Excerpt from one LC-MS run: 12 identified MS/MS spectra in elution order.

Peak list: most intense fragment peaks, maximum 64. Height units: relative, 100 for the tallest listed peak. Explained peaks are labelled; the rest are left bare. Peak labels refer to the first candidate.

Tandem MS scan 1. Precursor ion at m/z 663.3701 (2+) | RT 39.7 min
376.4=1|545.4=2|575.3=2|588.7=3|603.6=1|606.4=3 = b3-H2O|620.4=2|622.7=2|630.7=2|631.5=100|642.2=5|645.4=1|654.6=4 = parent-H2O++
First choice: [TMT6plex]-C[Carbamidomethyl]M[Oxidation]SVLNK[TMT6plex] (confidence 90%)
Modifications: a TMT 6/10/11-plex tag on the N-terminus, carbamidomethylation on C1, oxidation on M2 and a TMT 6/10/11-plex tag on K7
Calculated monoisotopic mass: 1324.7249 Da
Precursor error: +0.6 ppm
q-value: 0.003
Organism: Homo sapiens

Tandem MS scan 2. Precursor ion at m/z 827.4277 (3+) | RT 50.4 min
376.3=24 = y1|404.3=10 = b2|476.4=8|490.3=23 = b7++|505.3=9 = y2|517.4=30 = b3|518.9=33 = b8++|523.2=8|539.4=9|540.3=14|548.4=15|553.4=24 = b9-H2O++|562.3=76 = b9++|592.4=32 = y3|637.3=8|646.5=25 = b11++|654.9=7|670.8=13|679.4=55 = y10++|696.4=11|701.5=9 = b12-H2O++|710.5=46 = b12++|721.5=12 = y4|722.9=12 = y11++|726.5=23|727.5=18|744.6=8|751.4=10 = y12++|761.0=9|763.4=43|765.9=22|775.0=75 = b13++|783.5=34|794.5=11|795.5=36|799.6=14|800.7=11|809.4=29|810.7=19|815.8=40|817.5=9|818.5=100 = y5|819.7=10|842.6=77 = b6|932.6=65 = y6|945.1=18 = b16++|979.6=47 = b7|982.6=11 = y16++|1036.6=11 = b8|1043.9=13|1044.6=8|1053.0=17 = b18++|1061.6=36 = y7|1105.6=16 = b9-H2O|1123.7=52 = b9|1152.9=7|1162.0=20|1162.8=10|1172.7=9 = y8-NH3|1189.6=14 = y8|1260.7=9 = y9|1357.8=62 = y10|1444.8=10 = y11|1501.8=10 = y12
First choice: [TMT6plex]-SSLPLDHGSPAQENPESEK[TMT6plex] (confidence 99%)
Modifications: a TMT 6/10/11-plex tag on the N-terminus and a TMT 6/10/11-plex tag on K19
Calculated monoisotopic mass: 2479.2596 Da
Precursor error: +0.7 ppm
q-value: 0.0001
Organism: Homo sapiens

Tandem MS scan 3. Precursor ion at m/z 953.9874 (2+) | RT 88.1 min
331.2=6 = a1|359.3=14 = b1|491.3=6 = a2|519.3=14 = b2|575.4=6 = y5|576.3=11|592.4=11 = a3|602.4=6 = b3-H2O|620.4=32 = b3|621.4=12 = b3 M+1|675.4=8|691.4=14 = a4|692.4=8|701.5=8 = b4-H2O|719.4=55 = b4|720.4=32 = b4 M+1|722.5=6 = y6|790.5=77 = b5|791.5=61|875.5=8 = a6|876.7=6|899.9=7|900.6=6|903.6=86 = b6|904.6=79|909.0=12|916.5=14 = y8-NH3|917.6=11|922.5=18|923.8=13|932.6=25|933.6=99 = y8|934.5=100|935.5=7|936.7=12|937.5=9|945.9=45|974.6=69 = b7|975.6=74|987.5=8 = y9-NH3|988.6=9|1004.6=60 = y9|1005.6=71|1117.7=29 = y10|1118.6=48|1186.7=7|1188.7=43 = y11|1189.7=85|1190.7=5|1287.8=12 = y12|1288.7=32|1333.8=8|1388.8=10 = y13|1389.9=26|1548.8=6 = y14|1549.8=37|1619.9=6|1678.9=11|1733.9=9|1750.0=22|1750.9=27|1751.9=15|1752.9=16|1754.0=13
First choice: [TMT6plex]-EC[Carbamidomethyl]TVALAPNFTANNR (confidence 99%)
Modifications: a TMT 6/10/11-plex tag on the N-terminus and carbamidomethylation on C2
Calculated monoisotopic mass: 1905.9570 Da
Precursor error: +1.7 ppm
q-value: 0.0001
Organism: Homo sapiens

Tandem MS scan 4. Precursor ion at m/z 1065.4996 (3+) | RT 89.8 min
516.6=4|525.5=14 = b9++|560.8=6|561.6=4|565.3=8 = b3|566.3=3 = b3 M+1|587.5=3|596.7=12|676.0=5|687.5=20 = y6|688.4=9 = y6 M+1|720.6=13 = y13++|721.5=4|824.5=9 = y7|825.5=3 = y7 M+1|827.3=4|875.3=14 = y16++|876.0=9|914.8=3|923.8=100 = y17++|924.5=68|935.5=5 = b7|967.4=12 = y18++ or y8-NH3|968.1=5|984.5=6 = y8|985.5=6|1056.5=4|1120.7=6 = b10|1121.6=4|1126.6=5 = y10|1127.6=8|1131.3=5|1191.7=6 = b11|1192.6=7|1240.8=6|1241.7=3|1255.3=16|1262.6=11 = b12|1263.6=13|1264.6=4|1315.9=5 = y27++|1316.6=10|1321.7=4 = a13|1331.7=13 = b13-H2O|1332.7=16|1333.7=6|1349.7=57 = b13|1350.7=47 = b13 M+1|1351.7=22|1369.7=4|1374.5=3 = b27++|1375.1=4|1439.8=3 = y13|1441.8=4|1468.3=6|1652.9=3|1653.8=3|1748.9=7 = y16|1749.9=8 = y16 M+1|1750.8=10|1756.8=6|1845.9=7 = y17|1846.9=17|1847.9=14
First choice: [TMT6plex]-GYDSGPEGGAAASPPPDAELAAC[Carbamidomethyl]HPAAWSR (confidence 90%)
Modifications: a TMT 6/10/11-plex tag on the N-terminus and carbamidomethylation on C23
Calculated monoisotopic mass: 3193.4726 Da
Precursor error: +1.4 ppm
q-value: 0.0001
Organism: Homo sapiens

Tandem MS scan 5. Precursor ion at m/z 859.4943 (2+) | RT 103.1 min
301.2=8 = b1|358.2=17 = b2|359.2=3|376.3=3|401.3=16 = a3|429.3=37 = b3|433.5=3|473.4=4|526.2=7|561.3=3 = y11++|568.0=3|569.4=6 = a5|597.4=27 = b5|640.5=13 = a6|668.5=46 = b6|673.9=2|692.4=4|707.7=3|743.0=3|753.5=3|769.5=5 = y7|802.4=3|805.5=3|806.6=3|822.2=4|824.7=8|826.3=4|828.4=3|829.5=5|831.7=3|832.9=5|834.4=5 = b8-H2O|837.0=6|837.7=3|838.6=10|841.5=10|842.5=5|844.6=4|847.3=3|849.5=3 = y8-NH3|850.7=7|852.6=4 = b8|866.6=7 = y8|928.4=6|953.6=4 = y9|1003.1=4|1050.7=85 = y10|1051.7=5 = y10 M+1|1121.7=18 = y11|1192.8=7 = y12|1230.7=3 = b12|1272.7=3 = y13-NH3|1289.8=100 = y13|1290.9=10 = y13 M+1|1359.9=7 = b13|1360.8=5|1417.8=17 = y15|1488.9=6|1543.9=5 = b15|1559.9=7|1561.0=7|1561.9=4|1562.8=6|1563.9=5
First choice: [TMT6plex]-AGAPAAPSPPALELAR (confidence 99%)
Modifications: a TMT 6/10/11-plex tag on the N-terminus
Calculated monoisotopic mass: 1716.9726 Da
Precursor error: +0.9 ppm
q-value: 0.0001
Organism: Homo sapiens

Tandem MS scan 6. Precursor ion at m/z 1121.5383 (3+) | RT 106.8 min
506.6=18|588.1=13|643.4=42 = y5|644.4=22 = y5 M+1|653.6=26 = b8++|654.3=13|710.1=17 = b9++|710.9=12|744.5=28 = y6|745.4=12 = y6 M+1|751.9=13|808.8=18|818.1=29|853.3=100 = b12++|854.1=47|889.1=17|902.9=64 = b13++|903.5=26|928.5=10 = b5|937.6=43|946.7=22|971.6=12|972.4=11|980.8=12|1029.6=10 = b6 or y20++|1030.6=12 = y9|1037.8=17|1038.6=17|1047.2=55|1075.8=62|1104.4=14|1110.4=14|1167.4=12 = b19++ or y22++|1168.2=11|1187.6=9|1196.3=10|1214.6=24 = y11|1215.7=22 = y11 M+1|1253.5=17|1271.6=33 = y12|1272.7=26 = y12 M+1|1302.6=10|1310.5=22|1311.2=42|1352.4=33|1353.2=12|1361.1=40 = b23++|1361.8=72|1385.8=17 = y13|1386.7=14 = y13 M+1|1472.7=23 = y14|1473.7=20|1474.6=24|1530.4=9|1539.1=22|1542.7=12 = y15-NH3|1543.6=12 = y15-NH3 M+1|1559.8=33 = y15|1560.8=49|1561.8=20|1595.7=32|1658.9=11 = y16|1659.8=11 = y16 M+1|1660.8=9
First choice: [TMT6plex]-QIC[Carbamidomethyl]C[Carbamidomethyl]HTYLLTNAVSSNGPSGNDTPEELR (confidence 99%)
Modifications: a TMT 6/10/11-plex tag on the N-terminus, carbamidomethylation on C3 and carbamidomethylation on C4
Calculated monoisotopic mass: 3361.5870 Da
Precursor error: +1.8 ppm
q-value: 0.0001
Organism: Homo sapiens

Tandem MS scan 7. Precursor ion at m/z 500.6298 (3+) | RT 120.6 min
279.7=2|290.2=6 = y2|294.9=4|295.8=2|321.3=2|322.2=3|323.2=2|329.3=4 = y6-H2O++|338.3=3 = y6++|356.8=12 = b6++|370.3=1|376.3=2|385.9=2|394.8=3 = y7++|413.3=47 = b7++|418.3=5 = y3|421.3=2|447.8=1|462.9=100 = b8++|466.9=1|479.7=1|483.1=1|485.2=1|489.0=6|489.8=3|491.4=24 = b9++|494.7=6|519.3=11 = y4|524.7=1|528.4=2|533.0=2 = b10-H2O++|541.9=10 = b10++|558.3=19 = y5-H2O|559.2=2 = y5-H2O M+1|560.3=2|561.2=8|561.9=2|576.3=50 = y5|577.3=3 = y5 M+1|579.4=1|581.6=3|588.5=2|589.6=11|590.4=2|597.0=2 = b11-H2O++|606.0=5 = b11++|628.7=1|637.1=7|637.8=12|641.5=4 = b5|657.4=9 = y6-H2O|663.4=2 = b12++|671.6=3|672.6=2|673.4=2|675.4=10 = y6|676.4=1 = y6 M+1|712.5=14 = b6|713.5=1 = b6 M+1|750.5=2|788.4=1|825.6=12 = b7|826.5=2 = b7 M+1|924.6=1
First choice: [TMT6plex]-GGLALALVGTQDR (confidence 99%)
Modifications: a TMT 6/10/11-plex tag on the N-terminus
Calculated monoisotopic mass: 1498.8670 Da
Precursor error: +0.4 ppm
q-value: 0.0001
Organism: Homo sapiens

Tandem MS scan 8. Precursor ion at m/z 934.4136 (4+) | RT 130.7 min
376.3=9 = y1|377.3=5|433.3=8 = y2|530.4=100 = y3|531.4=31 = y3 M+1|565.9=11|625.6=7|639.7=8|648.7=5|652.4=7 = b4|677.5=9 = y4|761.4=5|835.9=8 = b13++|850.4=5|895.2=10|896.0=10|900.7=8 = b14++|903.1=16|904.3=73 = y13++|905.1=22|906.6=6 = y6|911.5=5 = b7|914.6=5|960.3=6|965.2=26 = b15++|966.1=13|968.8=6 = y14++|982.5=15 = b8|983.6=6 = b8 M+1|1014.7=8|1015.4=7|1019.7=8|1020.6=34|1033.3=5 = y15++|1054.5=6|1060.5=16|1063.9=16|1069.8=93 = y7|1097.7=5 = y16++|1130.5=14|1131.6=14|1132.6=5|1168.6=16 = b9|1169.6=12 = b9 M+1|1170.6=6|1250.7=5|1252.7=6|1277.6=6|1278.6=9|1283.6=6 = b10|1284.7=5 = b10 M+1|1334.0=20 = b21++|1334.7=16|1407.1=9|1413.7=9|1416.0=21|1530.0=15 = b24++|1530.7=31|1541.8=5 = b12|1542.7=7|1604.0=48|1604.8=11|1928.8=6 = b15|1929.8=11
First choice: [TMT6plex]-M[Oxidation]AGFDGSAWDEEEEEPPDHQYYNDFPGK[TMT6plex] (confidence 99%)
Modifications: a TMT 6/10/11-plex tag on the N-terminus, oxidation on M1 and a TMT 6/10/11-plex tag on K28
Calculated monoisotopic mass: 3733.6197 Da
Precursor error: +1.5 ppm
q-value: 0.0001
Organism: Homo sapiens

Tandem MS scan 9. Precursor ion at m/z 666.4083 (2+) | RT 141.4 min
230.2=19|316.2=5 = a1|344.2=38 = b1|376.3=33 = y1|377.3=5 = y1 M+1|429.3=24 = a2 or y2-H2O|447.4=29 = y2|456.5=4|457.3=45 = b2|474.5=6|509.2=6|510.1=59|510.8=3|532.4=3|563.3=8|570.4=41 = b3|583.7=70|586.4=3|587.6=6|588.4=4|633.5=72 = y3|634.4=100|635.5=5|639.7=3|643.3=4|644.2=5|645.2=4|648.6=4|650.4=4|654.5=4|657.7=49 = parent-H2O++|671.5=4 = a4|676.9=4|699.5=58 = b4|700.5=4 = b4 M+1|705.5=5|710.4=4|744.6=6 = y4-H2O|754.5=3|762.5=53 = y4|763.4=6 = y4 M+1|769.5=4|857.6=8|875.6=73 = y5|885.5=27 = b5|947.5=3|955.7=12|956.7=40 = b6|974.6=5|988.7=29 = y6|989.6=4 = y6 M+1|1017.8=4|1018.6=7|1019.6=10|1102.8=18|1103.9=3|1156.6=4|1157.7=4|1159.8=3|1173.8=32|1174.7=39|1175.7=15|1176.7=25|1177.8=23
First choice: [TMT6plex]-NILEWAK[TMT6plex] (confidence 99%)
Modifications: a TMT 6/10/11-plex tag on the N-terminus and a TMT 6/10/11-plex tag on K7
Calculated monoisotopic mass: 1330.8015 Da
Precursor error: +0.4 ppm
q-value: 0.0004
Organism: Homo sapiens

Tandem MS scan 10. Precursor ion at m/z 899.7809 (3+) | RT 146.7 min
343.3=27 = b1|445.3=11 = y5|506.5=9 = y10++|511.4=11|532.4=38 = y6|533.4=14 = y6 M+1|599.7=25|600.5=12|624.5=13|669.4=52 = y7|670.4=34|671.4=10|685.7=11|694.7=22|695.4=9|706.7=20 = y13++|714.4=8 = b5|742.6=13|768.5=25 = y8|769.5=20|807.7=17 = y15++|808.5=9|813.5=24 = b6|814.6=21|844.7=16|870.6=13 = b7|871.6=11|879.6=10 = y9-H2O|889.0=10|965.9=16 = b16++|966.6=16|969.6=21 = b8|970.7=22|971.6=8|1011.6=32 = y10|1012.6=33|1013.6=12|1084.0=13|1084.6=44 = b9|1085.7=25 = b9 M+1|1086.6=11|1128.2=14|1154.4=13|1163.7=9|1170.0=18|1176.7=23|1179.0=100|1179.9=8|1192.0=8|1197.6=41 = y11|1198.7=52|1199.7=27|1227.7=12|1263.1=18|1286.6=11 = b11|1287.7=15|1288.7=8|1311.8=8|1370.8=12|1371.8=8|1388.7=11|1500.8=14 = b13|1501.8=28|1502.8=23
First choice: [TMT6plex]-LPC[Carbamidomethyl]GGVGVDSDTIWNEVHSAGAAR (confidence 99%)
Modifications: a TMT 6/10/11-plex tag on the N-terminus and carbamidomethylation on C3
Calculated monoisotopic mass: 2696.3180 Da
Precursor error: +1.1 ppm
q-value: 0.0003
Organism: Homo sapiens

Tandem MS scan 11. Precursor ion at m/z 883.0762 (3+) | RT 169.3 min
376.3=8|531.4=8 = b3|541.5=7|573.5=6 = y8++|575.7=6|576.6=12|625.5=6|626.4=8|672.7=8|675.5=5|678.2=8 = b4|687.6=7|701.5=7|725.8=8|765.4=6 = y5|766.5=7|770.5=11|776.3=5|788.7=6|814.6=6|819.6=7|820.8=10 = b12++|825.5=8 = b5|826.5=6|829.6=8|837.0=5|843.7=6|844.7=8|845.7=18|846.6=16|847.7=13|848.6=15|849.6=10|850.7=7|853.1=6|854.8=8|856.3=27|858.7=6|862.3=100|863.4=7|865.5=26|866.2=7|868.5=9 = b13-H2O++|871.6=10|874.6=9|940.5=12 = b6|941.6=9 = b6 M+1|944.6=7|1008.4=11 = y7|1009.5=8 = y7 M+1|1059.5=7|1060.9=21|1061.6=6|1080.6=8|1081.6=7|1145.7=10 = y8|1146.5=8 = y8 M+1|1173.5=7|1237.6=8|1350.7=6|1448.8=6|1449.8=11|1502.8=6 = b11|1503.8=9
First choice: [TMT6plex]-VSDFFDQSSFLHNEM[Oxidation]EWQR (confidence 90%)
Modifications: a TMT 6/10/11-plex tag on the N-terminus and oxidation on M15
Calculated monoisotopic mass: 2646.2012 Da
Precursor error: +2.1 ppm
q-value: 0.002
Organism: Homo sapiens

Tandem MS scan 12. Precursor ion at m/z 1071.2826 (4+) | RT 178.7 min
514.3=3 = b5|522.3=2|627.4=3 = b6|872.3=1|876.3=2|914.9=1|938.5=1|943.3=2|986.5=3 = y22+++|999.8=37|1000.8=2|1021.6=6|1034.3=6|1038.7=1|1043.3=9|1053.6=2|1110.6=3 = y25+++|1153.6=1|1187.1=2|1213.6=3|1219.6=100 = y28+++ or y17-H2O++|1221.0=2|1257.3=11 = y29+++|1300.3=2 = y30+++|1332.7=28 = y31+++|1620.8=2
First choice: [Acetyl]-ASSPELPTEDEQGSWGIDDLHISLQAEQEDTQK[TMT6plex]K[TMT6plex] (confidence 90%)
Modifications: acetylation on the N-terminus, a TMT 6/10/11-plex tag on K33 and a TMT 6/10/11-plex tag on K34
Calculated monoisotopic mass: 4281.0967 Da
Precursor error: +1.1 ppm
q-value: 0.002
Organism: Homo sapiens

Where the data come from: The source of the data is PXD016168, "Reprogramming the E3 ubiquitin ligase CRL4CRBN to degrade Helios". The biological source of the sample is Homo sapiens. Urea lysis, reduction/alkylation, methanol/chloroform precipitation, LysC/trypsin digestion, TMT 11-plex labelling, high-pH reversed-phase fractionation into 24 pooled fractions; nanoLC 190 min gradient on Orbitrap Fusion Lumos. Sample conditions: run type: fraction series; strain: Jurkat; material: cells; health: T-cell acute lymphoblastic leukemia cell line; time: 4 hours; tmt channels: vehicle (DMSO) x3, ALV1 1 µM, ALV2 1 µM; fraction: 12. Digest: trypsin. The peptide ions were fragmented by CID; the mass spectrometer was Orbitrap Fusion Lumos. Fragments were measured at unit resolution, so match them within 0.5 m/z.